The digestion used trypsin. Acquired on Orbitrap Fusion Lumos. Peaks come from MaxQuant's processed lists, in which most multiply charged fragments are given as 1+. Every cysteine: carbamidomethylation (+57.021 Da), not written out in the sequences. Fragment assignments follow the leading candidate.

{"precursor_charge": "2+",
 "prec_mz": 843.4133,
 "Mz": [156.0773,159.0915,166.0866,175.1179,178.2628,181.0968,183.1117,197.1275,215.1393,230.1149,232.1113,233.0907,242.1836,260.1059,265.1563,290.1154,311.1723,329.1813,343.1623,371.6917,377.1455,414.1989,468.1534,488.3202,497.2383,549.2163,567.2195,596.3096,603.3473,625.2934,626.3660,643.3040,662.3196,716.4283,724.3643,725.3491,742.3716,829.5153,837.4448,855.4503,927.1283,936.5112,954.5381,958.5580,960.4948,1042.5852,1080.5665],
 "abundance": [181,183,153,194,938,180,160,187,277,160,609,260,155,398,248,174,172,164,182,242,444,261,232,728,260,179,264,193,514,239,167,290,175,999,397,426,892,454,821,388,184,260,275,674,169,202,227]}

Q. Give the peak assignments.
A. 166.0866 y1 +F, 265.1563 y2 +V, 230.1149 b2 +QT, 329.1813 b3 +V, 643.3040 b6 +ADQ, 742.3716 b7 +V, 855.4503 b8 +L, 954.5381 b9 +V, 311.1723 b3-H2O, 497.2383 b5-H2O, 625.2934 b6-H2O, 724.3643 b7-H2O, 725.3491 b7-NH3, 837.4448 b8-H2O, 936.5112 b9-H2O, 1080.5665 b11-H2O, 343.1623 internal DQV, 414.1989 internal VADQ, 468.1534 internal GSYC

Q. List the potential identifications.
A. QTVADQVLVGSYCVF
ID confidence: confident